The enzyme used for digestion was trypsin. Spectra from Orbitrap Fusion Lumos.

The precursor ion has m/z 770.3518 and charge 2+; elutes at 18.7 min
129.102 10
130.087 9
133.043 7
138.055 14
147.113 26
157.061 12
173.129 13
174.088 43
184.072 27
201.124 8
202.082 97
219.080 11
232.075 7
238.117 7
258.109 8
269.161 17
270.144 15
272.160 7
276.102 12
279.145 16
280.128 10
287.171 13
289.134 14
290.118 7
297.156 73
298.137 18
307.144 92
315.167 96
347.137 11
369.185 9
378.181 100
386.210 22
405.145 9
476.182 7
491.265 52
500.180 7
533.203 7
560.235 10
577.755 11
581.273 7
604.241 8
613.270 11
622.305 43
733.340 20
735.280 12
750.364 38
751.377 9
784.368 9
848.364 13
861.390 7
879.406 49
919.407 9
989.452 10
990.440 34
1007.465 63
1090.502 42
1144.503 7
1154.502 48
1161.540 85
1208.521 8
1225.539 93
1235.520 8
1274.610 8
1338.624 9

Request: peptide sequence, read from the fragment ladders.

The precursor appears at m/z 770.3518 with charge 2+; its neutral mass is 1538.689 Da.

y series, read from the C-terminus, starting from water plus a proton (19.018):
y1 147.113: +128.095 = K
y2 307.144: +160.031 = C(+57.02)
y3 378.181: +71.037 = A
y4 491.265: +113.084 = L/I
y5 622.305: +131.040 = M
y6 750.364: +128.059 = Q
y7 879.406: +129.042 = E
y8 1007.465: +128.059 = Q
y9 1154.502: +147.037 = M(+15.99)
y10 1225.539: +71.037 = A
y11 1338.624: +113.085 = L/I
Last y ion to MH+: 201.07 = possibly N + S (order not shown)

b series, N-terminal residue first, counted from a proton (1.007):
b2 202.082: +201.075 = possibly N + S (order not shown)
b3 315.167: +113.085 = L/I

That gives {201.075}LAM[Oxidation]QEQMLAC[Carbamidomethyl]K; these steps do not settle the rest. I and L are not distinguished.

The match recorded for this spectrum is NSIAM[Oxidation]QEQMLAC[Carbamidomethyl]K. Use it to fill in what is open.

201.075: NS, 201.075 by calculation
Calculated mass 1538.689 Da; observed 1538.689 Da.

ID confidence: 0.99
Fragment annotation: 378.181 = y3, 202.082 = b2, 315.167 = b3, 1225.539 = y10, 307.144 = y2, 1161.540 = y10-CH4SO, 297.156 = b3-H2O, 1007.465 = y8, 491.265 = y4, 879.406 = y7, 1154.502 = y9, 174.088 = a2, 622.305 = y5, 1090.502 = y9-CH4SO, 750.364 = y6, 990.440 = y8-NH3, 184.072 = b2-H2O, 147.113 = y1, 733.340 = y6-NH3, 298.137 = b3-NH3, 289.134 = y2-H2O, 287.171 = a3, 173.129 = internal SI-CO, 276.102 = internal M[Oxidation]Q, 613.270 = y10^2, 219.080 = internal AM[Oxidation], 347.137 = internal AM[Oxidation]Q, 577.755 = y9^2, 129.102 = y1-H2O, 989.452 = y8-H2O, 405.145 = internal M[Oxidation]QE, 130.087 = y1-NH3, 1338.624 = y11, 1208.521 = y10-NH3, 201.124 = internal SI, 258.109 = internal QE, 232.075 = internal AC[Carbamidomethyl], 581.273 = y10-CH4SO^2, 533.203 = internal M[Oxidation]QEQ, 861.390 = y7-H2O, 1144.503 = b10-H2O, 476.182 = internal AM[Oxidation]QE, 290.118 = y2-NH3, 272.160 = internal SIA, 133.043 = immonium C(cam)